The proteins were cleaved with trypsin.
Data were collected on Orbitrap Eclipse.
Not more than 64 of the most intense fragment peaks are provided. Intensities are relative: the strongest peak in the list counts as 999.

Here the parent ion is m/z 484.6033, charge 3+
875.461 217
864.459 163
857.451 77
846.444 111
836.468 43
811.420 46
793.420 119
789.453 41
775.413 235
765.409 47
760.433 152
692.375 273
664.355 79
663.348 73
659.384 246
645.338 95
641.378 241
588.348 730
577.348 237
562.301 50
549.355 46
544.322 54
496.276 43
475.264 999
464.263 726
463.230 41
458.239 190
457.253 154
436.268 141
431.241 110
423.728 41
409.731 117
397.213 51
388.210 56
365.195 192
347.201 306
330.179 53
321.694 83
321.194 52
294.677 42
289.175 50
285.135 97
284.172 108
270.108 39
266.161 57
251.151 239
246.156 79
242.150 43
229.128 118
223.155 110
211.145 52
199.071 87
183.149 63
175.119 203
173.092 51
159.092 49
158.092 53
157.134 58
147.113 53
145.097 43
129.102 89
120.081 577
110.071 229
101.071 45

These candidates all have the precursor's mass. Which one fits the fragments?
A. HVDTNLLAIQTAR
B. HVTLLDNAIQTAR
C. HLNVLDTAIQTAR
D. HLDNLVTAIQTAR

C, sequence HLNVLDTAIQTAR. Counting the matched b and y ions gives 10 for A, 10 for B, 18 for C and 13 for D.

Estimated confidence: secure, 99%
Ions assigned:
imm. Q	101.071
imm. H	110.071
internal TA-CO	145.097
y1-NH3	158.092
internal TA	173.092
y1	175.119
a2	223.155
y2-NH3	229.128
internal IQ	242.150
y2	246.156
b2	251.151
b5(2+)	289.175
y5(2+)	294.677
y6-H2O(2+)	321.194
y3-NH3	330.179
y3	347.201
b3	365.195
b7-H2O(2+)	388.210
b7(2+)	397.213
b8-H2O(2+)	423.728
a4	436.268
y4-H2O	457.253
y4-NH3	458.239
b4	464.263
y4	475.264
a5	549.355
b5	577.348
y5	588.348
y6-H2O	641.378
y6	659.384
b6	692.375
y7	760.433
b7-H2O	775.413
b7	793.420
a8	836.468
b8-H2O	846.444
y8-H2O	857.451
b8	864.459
y8	875.461